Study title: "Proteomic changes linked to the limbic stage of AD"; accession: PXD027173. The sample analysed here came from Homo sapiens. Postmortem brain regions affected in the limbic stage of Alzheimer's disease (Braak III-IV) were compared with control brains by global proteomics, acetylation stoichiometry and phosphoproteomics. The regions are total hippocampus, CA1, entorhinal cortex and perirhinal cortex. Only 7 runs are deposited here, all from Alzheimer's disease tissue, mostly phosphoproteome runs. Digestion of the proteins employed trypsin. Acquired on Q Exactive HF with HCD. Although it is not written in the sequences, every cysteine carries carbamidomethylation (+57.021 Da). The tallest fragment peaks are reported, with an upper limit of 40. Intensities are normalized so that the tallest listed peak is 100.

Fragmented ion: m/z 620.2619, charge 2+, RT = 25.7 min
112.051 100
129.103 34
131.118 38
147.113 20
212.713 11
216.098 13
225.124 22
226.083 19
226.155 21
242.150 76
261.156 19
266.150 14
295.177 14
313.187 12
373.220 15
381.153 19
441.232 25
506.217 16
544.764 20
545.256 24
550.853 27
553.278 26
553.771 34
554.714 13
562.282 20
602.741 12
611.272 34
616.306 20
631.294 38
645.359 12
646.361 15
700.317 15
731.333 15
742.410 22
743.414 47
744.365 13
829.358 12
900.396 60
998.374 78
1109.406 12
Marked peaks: 129.103 y1-H2O+, 147.113 y1+, 225.124 b2-NH3+, 242.150 b2+, 295.177 b3-H2O+, 313.187 b3+, 554.714 y9-H2O++, 631.294 y5+, 700.317 y6-H3PO4+, 829.358 y7-H3PO4+, 900.396 y8-H3PO4+, 998.374 y8+, 1109.406 y9-NH3+
Putative peptide: LQAES(+79.97)PEEEK
Match probability: 99%
Next best: none in contention
Molecular formula: C48H79N12O24P | Monoisotopic mass: 1238.5068 Da | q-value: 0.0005 | Protein: Kinesin-like protein KIF21B (KIF21B, O75037) | Organism: Homo sapiens | Observed mass: 1238.509 Da | Stretches of unproven order: L1-Q2, E4-S5, P6-E9